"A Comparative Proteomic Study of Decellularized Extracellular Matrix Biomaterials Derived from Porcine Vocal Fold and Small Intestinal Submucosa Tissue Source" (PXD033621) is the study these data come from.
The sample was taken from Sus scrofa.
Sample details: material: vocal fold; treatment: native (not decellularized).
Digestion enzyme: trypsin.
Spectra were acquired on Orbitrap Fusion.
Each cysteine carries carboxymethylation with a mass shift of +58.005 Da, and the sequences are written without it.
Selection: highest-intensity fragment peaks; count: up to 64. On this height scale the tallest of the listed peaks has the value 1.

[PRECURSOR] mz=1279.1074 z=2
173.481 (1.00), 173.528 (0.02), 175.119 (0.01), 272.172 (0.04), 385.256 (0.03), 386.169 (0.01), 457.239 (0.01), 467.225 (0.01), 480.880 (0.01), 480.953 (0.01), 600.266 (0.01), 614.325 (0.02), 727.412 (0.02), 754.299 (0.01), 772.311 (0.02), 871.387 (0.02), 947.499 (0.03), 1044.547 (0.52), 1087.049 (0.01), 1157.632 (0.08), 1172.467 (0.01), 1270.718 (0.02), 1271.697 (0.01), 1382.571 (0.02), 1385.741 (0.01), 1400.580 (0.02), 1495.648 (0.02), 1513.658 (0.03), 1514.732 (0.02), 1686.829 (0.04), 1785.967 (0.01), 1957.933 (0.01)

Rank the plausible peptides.
AGAGEVN[Deamidated]GDVGDEDLLPGYLNDIPR
Chance of being right: 99%
Other possibilities: none close

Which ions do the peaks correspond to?
* 175.119 = y1
* 272.172 = y2
* 385.256 = y3
* 386.169 = b5
* 467.225 = b6-H2O
* 600.266 = b7
* 614.325 = y5
* 727.412 = y6
* 754.299 = b9-H2O
* 772.311 = b9
* 871.387 = b10
* 947.499 = y8
* 1044.547 = y9
* 1157.632 = y10
* 1172.467 = b13
* 1270.718 = y11
* 1382.571 = b15-H2O
* 1385.741 = y12
* 1400.580 = b15
* 1495.648 = b16-H2O
* 1513.658 = b16
* 1686.829 = y15
* 1957.933 = y18

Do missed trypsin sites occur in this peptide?
Zero.

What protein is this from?
BBSome complex member BBS5 (KLHL41, A0A8D0JKT1), residues 615 to 639 (shared; other genes: 3).

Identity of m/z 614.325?
The annotation at m/z 614.325 is y5, which stands for the last 5 residues (NDIPR), charge 1+.